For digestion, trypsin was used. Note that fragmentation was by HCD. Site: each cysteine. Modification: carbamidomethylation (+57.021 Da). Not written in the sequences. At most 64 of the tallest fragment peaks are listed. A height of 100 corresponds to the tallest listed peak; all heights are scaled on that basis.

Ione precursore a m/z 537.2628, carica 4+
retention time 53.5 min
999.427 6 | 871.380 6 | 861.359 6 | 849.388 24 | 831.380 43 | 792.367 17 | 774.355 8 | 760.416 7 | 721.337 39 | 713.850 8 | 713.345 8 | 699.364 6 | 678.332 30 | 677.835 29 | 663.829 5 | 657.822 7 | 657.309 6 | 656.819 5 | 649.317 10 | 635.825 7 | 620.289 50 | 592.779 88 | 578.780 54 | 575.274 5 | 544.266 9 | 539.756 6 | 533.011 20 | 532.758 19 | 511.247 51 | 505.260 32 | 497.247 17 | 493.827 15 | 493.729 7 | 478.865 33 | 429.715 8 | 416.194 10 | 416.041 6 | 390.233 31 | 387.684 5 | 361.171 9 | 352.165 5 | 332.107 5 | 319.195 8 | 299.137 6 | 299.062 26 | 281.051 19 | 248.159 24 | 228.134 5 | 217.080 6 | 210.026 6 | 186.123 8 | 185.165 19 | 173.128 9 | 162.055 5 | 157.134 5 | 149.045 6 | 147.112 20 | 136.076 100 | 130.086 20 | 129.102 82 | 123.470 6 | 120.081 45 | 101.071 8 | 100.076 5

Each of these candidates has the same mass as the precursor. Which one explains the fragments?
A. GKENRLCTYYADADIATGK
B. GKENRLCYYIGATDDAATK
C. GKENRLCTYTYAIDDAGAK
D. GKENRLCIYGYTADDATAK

GKENRLCYYIGATDDAATK, candidate B. b and y ions matched: 3 for A, 17 for B, 3 for C and 9 for D.

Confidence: 99%
Marked peaks: immonium Y = 136.08, b9 2+ = 592.78, y1-H2O = 129.10, b8 2+ = 511.25, y6 = 620.29, y9-H2O = 831.38, y7 = 721.34, y5 = 505.26, y4 = 390.23, b11 2+ 13C = 678.33, b11 2+ = 677.84, y2 = 248.16, y9 = 849.39, prec-NH3 4+ = 533.01, y1 = 147.11, y1-NH3 = 130.09, prec-H2O 4+ = 532.76, y8 = 792.37, y9-H2O 2+ = 416.19, b10 2+ = 649.32, int(NRLC) = 544.27, y7 2+ = 361.17, b12 2+ 13C = 713.85, b7 2+ = 429.72, y3 = 319.20, y8-H2O = 774.36, b12 2+ = 713.35, b2 = 186.12, int(TD) = 217.08, int(TDD) = 332.11, y7-H2O 2+ = 352.17, y8-H2O 2+ = 387.68